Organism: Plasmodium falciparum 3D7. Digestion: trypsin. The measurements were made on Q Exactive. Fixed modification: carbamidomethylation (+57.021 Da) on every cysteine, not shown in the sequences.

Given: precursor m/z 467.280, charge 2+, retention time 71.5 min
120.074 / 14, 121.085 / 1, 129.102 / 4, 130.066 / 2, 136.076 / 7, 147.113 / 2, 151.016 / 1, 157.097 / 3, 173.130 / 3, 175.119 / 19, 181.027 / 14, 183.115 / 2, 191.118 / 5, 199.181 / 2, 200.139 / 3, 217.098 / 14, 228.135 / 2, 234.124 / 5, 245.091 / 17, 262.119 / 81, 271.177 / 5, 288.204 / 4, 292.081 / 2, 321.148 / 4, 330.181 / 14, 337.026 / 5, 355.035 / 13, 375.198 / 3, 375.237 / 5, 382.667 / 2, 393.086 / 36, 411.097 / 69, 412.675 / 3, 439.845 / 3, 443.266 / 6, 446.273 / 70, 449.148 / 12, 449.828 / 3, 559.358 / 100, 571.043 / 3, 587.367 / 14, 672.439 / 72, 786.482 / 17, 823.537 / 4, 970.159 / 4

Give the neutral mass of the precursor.
First m/z − 1.00728, then × 2: 932.545 Da.

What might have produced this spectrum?
FNILASLR, probability 0.99

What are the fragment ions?
- 175.119: y1
- 200.139: internal NI-CO
- 228.135: internal NI
- 234.124: a2
- 245.091: b2-NH3
- 262.119: b2
- 271.177: y2-NH3
- 288.204: y2
- 375.237: y3
- 446.273: y4
- 559.358: y5
- 672.439: y6
- 786.482: y7

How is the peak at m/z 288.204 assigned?
That's y2 at m/z 288.204, in other words the last 2 residues (LR), charge 1+.

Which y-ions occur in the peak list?
y1, y2, y3, y4, y5, y6 and y7.

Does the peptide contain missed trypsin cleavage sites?
Missed sites: 0.